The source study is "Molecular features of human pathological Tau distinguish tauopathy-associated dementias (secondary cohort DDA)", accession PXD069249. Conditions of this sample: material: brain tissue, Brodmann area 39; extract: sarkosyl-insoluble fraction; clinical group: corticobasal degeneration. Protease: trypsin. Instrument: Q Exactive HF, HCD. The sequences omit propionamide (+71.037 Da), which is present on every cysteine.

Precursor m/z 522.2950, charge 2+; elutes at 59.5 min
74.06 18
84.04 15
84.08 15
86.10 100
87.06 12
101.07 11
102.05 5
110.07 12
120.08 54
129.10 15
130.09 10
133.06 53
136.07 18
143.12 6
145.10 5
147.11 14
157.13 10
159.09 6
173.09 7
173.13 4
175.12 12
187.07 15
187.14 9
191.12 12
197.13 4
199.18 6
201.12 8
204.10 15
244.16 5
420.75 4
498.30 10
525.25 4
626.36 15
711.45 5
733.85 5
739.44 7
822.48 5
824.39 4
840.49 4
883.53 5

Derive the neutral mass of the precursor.
The calculation (m/z − 1.00728) × 2 returns 1042.575 Da.

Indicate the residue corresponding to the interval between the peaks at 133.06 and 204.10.
With a residue mass of 71.04, alanine (A) matches the gap of 71.04.

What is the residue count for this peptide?
It contains 9 residues.

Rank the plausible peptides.
1) LRLDQLTAN: high, 99%

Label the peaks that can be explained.
imm T 74.06, imm Q-NH3 84.04, imm L/I 86.10, imm N 87.06, imm Q 101.07, y1 133.06, internal TA-CO 145.10, internal TA 173.09, y2-NH3 187.07, y2 204.10, b7++ 420.75, b4 498.30, b5 626.36, a6 711.45, b6 739.44, b7-H2O 822.48, b7 840.49